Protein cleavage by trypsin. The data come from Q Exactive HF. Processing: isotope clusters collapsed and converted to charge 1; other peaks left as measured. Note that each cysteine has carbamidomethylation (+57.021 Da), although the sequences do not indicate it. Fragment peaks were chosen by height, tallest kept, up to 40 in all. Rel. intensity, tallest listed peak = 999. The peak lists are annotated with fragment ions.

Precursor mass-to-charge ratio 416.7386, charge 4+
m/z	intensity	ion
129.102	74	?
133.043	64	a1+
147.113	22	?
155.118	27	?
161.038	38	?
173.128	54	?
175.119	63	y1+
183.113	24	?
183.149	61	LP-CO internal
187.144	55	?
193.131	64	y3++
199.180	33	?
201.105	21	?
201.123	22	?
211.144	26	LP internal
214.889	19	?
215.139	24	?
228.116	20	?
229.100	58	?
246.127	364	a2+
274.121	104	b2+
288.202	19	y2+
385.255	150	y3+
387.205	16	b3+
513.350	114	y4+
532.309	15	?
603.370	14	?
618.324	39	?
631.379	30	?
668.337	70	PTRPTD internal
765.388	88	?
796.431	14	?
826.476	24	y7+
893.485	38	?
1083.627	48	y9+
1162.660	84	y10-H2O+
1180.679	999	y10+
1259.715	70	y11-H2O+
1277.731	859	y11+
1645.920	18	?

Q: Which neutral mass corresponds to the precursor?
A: Neutral mass = 4 × (m/z − 1.00728) = 1662.925 Da.

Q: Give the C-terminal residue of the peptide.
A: Arginine, R.

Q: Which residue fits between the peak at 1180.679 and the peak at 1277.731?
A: The observed gap, 97.052, agrees with the residue mass of proline (P), 97.053.

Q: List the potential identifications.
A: CILPPTRPTDKPLR
Chance of being right: 99%

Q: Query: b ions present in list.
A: b2 and b3.

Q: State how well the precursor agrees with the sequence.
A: The expected m/z is 416.7383, making the error +0.8 ppm.